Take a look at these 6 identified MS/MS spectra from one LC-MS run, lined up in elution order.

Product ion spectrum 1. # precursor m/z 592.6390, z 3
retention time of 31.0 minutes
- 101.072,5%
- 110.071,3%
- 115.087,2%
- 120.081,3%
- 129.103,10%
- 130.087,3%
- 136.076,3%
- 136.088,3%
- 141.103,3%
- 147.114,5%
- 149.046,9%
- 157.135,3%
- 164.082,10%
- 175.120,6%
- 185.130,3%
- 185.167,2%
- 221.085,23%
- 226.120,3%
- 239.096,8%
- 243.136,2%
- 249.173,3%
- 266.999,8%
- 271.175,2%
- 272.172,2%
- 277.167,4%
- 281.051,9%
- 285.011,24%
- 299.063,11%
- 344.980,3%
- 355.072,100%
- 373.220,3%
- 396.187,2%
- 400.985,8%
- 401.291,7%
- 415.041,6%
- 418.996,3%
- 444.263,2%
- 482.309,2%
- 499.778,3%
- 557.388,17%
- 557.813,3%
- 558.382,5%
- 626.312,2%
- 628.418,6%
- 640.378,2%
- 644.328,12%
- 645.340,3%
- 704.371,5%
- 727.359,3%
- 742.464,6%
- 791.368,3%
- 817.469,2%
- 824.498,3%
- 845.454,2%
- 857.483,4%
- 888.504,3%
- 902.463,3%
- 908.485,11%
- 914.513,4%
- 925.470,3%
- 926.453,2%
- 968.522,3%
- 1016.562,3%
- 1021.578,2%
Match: KELDSAM(+15.99)AGDNAGVLLR
Match confidence: 0.90
Not ruled out: none in contention
Elemental formula: C73H126N22O27S; Calculated mass: 1774.8883 Da; Bonds covered: 8 of 16; Source protein: Elongation factor Tu, mitochondrial (TUF1, P02992); Taxon: Saccharomyces cerevisiae
Matched peaks:
- 101.072,5% = none
- 110.071,3% = none
- 115.087,2% = none
- 120.081,3% = none
- 129.103,10% = none
- 130.087,3% = none
- 136.076,3% = none
- 136.088,3% = none
- 141.103,3% = none
- 147.114,5% = none
- 149.046,9% = none
- 157.135,3% = none
- 164.082,10% = none
- 175.120,6% = y1
- 185.130,3% = none
- 185.167,2% = none
- 221.085,23% = none
- 226.120,3% = none
- 239.096,8% = none
- 243.136,2% = none
- 249.173,3% = none
- 266.999,8% = none
- 271.175,2% = y2-NH3
- 272.172,2% = none
- 277.167,4% = none
- 281.051,9% = none
- 285.011,24% = none
- 299.063,11% = none
- 344.980,3% = none
- 355.072,100% = none
- 373.220,3% = none
- 396.187,2% = b7^2
- 400.985,8% = none
- 401.291,7% = y3
- 415.041,6% = none
- 418.996,3% = none
- 444.263,2% = none
- 482.309,2% = none
- 499.778,3% = none
- 557.388,17% = none
- 557.813,3% = none
- 558.382,5% = none
- 626.312,2% = none
- 628.418,6% = y6
- 640.378,2% = none
- 644.328,12% = b6
- 645.340,3% = none
- 704.371,5% = none
- 727.359,3% = none
- 742.464,6% = y7
- 791.368,3% = b7
- 817.469,2% = none
- 824.498,3% = none
- 845.454,2% = none
- 857.483,4% = y8
- 888.504,3% = none
- 902.463,3% = none
- 908.485,11% = none
- 914.513,4% = y9
- 925.470,3% = none
- 926.453,2% = none
- 968.522,3% = y10-NH3
- 1016.562,3% = none
- 1021.578,2% = none

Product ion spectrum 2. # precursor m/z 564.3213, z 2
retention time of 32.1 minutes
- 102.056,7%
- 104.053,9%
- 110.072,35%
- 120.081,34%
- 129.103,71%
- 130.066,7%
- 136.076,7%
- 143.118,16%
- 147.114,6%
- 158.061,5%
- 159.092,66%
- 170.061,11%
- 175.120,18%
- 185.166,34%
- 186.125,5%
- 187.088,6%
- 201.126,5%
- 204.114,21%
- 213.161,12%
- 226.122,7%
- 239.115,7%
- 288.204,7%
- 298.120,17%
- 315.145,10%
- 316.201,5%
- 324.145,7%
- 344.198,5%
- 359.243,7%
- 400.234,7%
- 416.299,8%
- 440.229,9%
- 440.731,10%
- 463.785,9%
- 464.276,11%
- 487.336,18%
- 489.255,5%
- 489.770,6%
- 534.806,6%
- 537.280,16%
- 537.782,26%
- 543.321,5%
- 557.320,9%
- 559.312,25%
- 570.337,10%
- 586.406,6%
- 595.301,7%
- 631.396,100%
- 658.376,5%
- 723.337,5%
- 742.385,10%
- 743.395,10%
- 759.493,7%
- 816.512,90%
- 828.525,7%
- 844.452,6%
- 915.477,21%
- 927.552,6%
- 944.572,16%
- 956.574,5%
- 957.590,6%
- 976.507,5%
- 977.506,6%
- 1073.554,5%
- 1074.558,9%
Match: IVAGEVPDSLK
Match confidence: 0.90
Not ruled out: none in contention
Elemental formula: C50H86N12O17; Calculated mass: 1126.6234 Da; Bonds covered: 5 of 10; Source protein: Heat shock protein 78, mitochondrial (HSP78, P33416); Taxon: Saccharomyces cerevisiae
Matched peaks:
- 102.056,7% = immonium E
- 104.053,9% = none
- 110.072,35% = none
- 120.081,34% = none
- 129.103,71% = y1-H2O
- 130.066,7% = none
- 136.076,7% = none
- 143.118,16% = none
- 147.114,6% = y1
- 158.061,5% = none
- 159.092,66% = none
- 170.061,11% = none
- 175.120,18% = none
- 185.166,34% = a2
- 186.125,5% = none
- 187.088,6% = none
- 201.126,5% = none
- 204.114,21% = none
- 213.161,12% = b2
- 226.122,7% = none
- 239.115,7% = none
- 288.204,7% = none
- 298.120,17% = none
- 315.145,10% = none
- 316.201,5% = none
- 324.145,7% = none
- 344.198,5% = none
- 359.243,7% = none
- 400.234,7% = none
- 416.299,8% = none
- 440.229,9% = none
- 440.731,10% = none
- 463.785,9% = none
- 464.276,11% = none
- 487.336,18% = none
- 489.255,5% = none
- 489.770,6% = none
- 534.806,6% = none
- 537.280,16% = none
- 537.782,26% = none
- 543.321,5% = none
- 557.320,9% = none
- 559.312,25% = y5
- 570.337,10% = none
- 586.406,6% = none
- 595.301,7% = none
- 631.396,100% = none
- 658.376,5% = y6
- 723.337,5% = none
- 742.385,10% = none
- 743.395,10% = none
- 759.493,7% = none
- 816.512,90% = none
- 828.525,7% = none
- 844.452,6% = y8
- 915.477,21% = y9
- 927.552,6% = none
- 944.572,16% = none
- 956.574,5% = none
- 957.590,6% = none
- 976.507,5% = none
- 977.506,6% = none
- 1073.554,5% = none
- 1074.558,9% = none
Probably mixed in: GLWHTPADQTGHGSLNVALRK, 4+, precursor 565.30. Ions: y3 416.30, y4 487.34, y5 586.41, b5 595.30, y9 957.59

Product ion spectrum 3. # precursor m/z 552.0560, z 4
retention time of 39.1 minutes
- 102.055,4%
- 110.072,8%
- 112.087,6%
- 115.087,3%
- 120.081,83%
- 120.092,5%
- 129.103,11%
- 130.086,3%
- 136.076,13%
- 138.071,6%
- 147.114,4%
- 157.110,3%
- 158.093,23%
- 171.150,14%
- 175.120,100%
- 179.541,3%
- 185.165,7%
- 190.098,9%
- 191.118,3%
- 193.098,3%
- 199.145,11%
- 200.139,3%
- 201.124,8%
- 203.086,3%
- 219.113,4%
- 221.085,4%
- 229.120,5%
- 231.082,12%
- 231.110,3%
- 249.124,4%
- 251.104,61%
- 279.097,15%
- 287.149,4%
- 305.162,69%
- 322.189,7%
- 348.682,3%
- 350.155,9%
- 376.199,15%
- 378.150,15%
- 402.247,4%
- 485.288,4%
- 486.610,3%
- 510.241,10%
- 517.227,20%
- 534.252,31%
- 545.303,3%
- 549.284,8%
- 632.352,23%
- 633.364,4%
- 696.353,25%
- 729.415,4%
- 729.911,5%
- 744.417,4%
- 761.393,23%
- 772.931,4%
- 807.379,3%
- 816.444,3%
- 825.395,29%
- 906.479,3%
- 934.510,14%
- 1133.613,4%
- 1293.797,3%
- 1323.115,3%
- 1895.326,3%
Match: VVVEFSSPNIAKPFHAGHLR
Match confidence: 0.90
Not ruled out: none in contention
Elemental formula: C102H157N29O26; Calculated mass: 2204.1855 Da; Bonds covered: 6 of 19; Source protein: Arginine--tRNA ligase, mitochondrial (MSR1, P38714); Taxon: Saccharomyces cerevisiae
Matched peaks:
- 102.055,4% = immonium E
- 110.072,8% = immonium H
- 112.087,6% = immonium R-NH3
- 115.087,3% = none
- 120.081,83% = immonium F
- 120.092,5% = none
- 129.103,11% = none
- 130.086,3% = none
- 136.076,13% = none
- 138.071,6% = none
- 147.114,4% = none
- 157.110,3% = y1-H2O
- 158.093,23% = y1-NH3
- 171.150,14% = a2
- 175.120,100% = y1
- 179.541,3% = none
- 185.165,7% = none
- 190.098,9% = none
- 191.118,3% = none
- 193.098,3% = none
- 199.145,11% = b2
- 200.139,3% = none
- 201.124,8% = none
- 203.086,3% = none
- 219.113,4% = none
- 221.085,4% = none
- 229.120,5% = none
- 231.082,12% = none
- 231.110,3% = none
- 249.124,4% = none
- 251.104,61% = none
- 279.097,15% = none
- 287.149,4% = none
- 305.162,69% = none
- 322.189,7% = none
- 348.682,3% = none
- 350.155,9% = none
- 376.199,15% = none
- 378.150,15% = none
- 402.247,4% = none
- 485.288,4% = none
- 486.610,3% = y13^3
- 510.241,10% = none
- 517.227,20% = none
- 534.252,31% = none
- 545.303,3% = none
- 549.284,8% = none
- 632.352,23% = none
- 633.364,4% = none
- 696.353,25% = none
- 729.415,4% = y13^2
- 729.911,5% = y13^2 isotope
- 744.417,4% = none
- 761.393,23% = none
- 772.931,4% = y14^2
- 807.379,3% = none
- 816.444,3% = y15^2
- 825.395,29% = none
- 906.479,3% = none
- 934.510,14% = y8
- 1133.613,4% = none
- 1293.797,3% = none
- 1323.115,3% = none
- 1895.326,3% = none
Probably mixed in: DYEFM(+15.99)NIR, 2+, precursor 552.25. Ions: b2 279.10, y3 402.25, y4 549.28, y5 696.35, y6 825.40

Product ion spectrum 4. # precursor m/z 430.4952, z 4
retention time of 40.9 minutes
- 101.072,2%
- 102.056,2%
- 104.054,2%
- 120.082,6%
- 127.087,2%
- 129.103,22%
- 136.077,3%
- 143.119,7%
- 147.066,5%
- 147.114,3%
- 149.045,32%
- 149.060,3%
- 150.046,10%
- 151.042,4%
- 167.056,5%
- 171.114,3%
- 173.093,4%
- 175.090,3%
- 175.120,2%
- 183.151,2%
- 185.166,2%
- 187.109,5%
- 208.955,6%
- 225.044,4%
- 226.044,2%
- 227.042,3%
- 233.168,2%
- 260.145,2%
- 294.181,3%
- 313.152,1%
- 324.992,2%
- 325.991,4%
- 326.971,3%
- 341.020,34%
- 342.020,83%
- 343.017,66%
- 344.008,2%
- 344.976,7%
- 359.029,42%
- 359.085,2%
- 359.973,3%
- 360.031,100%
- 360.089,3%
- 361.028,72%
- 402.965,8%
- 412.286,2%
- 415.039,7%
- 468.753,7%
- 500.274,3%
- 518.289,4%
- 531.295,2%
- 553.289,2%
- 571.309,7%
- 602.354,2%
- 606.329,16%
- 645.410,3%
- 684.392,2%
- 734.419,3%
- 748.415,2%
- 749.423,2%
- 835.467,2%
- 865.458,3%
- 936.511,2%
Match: KELEALVAMKPSQFK
Match confidence: 0.90
Not ruled out: none in contention
Elemental formula: C78H131N19O22S; Calculated mass: 1717.9437 Da; Bonds covered: 9 of 14; Source protein: NADH-cytochrome b5 reductase 1 (CBR1, P38626); Taxon: Saccharomyces cerevisiae
Matched peaks:
- 101.072,2% = immonium Q
- 102.056,2% = immonium E
- 104.054,2% = immonium M
- 120.082,6% = immonium F
- 127.087,2% = none
- 129.103,22% = y1-H2O
- 136.077,3% = none
- 143.119,7% = none
- 147.066,5% = none
- 147.114,3% = y1
- 149.045,32% = none
- 149.060,3% = none
- 150.046,10% = none
- 151.042,4% = none
- 167.056,5% = none
- 171.114,3% = none
- 173.093,4% = none
- 175.090,3% = none
- 175.120,2% = none
- 183.151,2% = none
- 185.166,2% = none
- 187.109,5% = none
- 208.955,6% = none
- 225.044,4% = none
- 226.044,2% = none
- 227.042,3% = none
- 233.168,2% = none
- 260.145,2% = none
- 294.181,3% = y2
- 313.152,1% = none
- 324.992,2% = none
- 325.991,4% = none
- 326.971,3% = none
- 341.020,34% = none
- 342.020,83% = none
- 343.017,66% = none
- 344.008,2% = none
- 344.976,7% = none
- 359.029,42% = none
- 359.085,2% = none
- 359.973,3% = none
- 360.031,100% = none
- 360.089,3% = none
- 361.028,72% = none
- 402.965,8% = none
- 412.286,2% = none
- 415.039,7% = none
- 468.753,7% = y8^2
- 500.274,3% = b4
- 518.289,4% = y9^2
- 531.295,2% = none
- 553.289,2% = b5-H2O
- 571.309,7% = b5
- 602.354,2% = none
- 606.329,16% = y5
- 645.410,3% = none
- 684.392,2% = b6
- 734.419,3% = y6
- 748.415,2% = none
- 749.423,2% = none
- 835.467,2% = none
- 865.458,3% = y7
- 936.511,2% = y8

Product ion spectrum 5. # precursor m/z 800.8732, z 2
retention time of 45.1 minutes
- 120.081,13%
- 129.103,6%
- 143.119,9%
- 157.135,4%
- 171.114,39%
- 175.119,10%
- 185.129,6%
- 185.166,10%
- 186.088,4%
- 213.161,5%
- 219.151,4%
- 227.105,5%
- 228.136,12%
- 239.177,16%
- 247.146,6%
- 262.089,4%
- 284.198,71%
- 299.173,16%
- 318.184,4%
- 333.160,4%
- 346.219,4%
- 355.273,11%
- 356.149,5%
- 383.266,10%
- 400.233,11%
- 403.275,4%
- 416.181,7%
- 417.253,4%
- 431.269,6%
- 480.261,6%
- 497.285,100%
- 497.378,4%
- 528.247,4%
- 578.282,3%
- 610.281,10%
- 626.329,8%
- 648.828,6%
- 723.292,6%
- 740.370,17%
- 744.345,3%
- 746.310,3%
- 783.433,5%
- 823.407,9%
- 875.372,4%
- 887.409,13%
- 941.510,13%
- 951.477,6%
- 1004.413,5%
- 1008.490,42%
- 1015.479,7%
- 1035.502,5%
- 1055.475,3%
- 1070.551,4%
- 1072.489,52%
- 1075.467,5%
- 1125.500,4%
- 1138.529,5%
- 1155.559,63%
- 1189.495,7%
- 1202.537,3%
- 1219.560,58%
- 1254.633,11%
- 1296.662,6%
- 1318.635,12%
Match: LNALNAEMSESM(+15.99)FK
Match confidence: 0.85
Not ruled out: none in contention
Elemental formula: C67H109N17O24S2; Calculated mass: 1599.7273 Da; Bonds covered: 6 of 13; Source protein: Small ribosomal subunit protein mS47 (EHD3, P28817); Taxon: Saccharomyces cerevisiae
Matched peaks:
- 120.081,13% = immonium F
- 129.103,6% = y1-H2O
- 143.119,9% = none
- 157.135,4% = none
- 171.114,39% = none
- 175.119,10% = none
- 185.129,6% = none
- 185.166,10% = none
- 186.088,4% = none
- 213.161,5% = none
- 219.151,4% = none
- 227.105,5% = none
- 228.136,12% = b2
- 239.177,16% = none
- 247.146,6% = none
- 262.089,4% = none
- 284.198,71% = none
- 299.173,16% = b3
- 318.184,4% = none
- 333.160,4% = none
- 346.219,4% = none
- 355.273,11% = none
- 356.149,5% = none
- 383.266,10% = none
- 400.233,11% = none
- 403.275,4% = none
- 416.181,7% = none
- 417.253,4% = none
- 431.269,6% = none
- 480.261,6% = none
- 497.285,100% = none
- 497.378,4% = none
- 528.247,4% = y4
- 578.282,3% = none
- 610.281,10% = none
- 626.329,8% = none
- 648.828,6% = none
- 723.292,6% = none
- 740.370,17% = none
- 744.345,3% = none
- 746.310,3% = none
- 783.433,5% = none
- 823.407,9% = none
- 875.372,4% = y7
- 887.409,13% = none
- 941.510,13% = none
- 951.477,6% = none
- 1004.413,5% = y8
- 1008.490,42% = none
- 1015.479,7% = none
- 1035.502,5% = none
- 1055.475,3% = none
- 1070.551,4% = none
- 1072.489,52% = none
- 1075.467,5% = none
- 1125.500,4% = y10-CH4SO
- 1138.529,5% = none
- 1155.559,63% = none
- 1189.495,7% = y10
- 1202.537,3% = none
- 1219.560,58% = none
- 1254.633,11% = none
- 1296.662,6% = none
- 1318.635,12% = none

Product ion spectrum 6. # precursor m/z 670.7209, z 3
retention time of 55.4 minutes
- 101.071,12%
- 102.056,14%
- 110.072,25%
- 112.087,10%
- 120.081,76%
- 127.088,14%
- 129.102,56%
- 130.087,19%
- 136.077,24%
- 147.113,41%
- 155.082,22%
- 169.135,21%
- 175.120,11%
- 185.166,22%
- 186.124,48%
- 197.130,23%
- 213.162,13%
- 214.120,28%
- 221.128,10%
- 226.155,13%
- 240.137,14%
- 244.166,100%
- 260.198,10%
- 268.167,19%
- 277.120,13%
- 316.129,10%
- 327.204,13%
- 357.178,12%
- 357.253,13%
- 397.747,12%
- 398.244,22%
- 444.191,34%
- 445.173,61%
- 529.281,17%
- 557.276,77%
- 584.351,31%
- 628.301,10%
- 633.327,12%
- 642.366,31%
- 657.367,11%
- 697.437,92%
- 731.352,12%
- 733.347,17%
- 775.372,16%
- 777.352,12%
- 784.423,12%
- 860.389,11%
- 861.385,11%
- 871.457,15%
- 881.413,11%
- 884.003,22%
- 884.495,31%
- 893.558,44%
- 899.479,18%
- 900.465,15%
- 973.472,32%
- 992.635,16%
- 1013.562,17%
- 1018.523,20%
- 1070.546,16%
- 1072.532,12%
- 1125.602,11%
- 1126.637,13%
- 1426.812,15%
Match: RGILSGIPVVFSAEKPDPK
Match confidence: 0.99
Not ruled out: none in contention
Elemental formula: C92H152N24O26; Calculated mass: 2009.1310 Da; Bonds covered: 10 of 18; Source protein: tRNA threonylcarbamoyladenosine dehydratase 2 (TCD2, P36101); Taxon: Saccharomyces cerevisiae
Matched peaks:
- 101.071,12% = none
- 102.056,14% = immonium E
- 110.072,25% = none
- 112.087,10% = immonium R-NH3
- 120.081,76% = immonium F
- 127.088,14% = none
- 129.102,56% = y1-H2O
- 130.087,19% = y1-NH3
- 136.077,24% = none
- 147.113,41% = y1
- 155.082,22% = none
- 169.135,21% = none
- 175.120,11% = none
- 185.166,22% = none
- 186.124,48% = none
- 197.130,23% = none
- 213.162,13% = none
- 214.120,28% = none
- 221.128,10% = none
- 226.155,13% = y2-H2O
- 240.137,14% = none
- 244.166,100% = y2
- 260.198,10% = none
- 268.167,19% = internal GIP
- 277.120,13% = none
- 316.129,10% = none
- 327.204,13% = none
- 357.178,12% = none
- 357.253,13% = none
- 397.747,12% = b8^2
- 398.244,22% = none
- 444.191,34% = none
- 445.173,61% = none
- 529.281,17% = none
- 557.276,77% = none
- 584.351,31% = b6
- 628.301,10% = none
- 633.327,12% = none
- 642.366,31% = none
- 657.367,11% = y12^2
- 697.437,92% = b7
- 731.352,12% = none
- 733.347,17% = none
- 775.372,16% = none
- 777.352,12% = none
- 784.423,12% = y7
- 860.389,11% = none
- 861.385,11% = none
- 871.457,15% = y8
- 881.413,11% = none
- 884.003,22% = b17^2
- 884.495,31% = none
- 893.558,44% = b9
- 899.479,18% = none
- 900.465,15% = none
- 973.472,32% = none
- 992.635,16% = b10
- 1013.562,17% = none
- 1018.523,20% = y9
- 1070.546,16% = none
- 1072.532,12% = none
- 1125.602,11% = none
- 1126.637,13% = none
- 1426.812,15% = b14

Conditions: Organism of origin: Saccharomyces cerevisiae. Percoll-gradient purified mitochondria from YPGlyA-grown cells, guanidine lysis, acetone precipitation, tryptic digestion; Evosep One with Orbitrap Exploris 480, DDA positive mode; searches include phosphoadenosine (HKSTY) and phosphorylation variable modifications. Sample conditions: material: mitochondria; genotype: wild type; method: Orbitrap Exploris 480, DDA positive mode. enzyme=trypsin. Method used for fragmentation: HCD.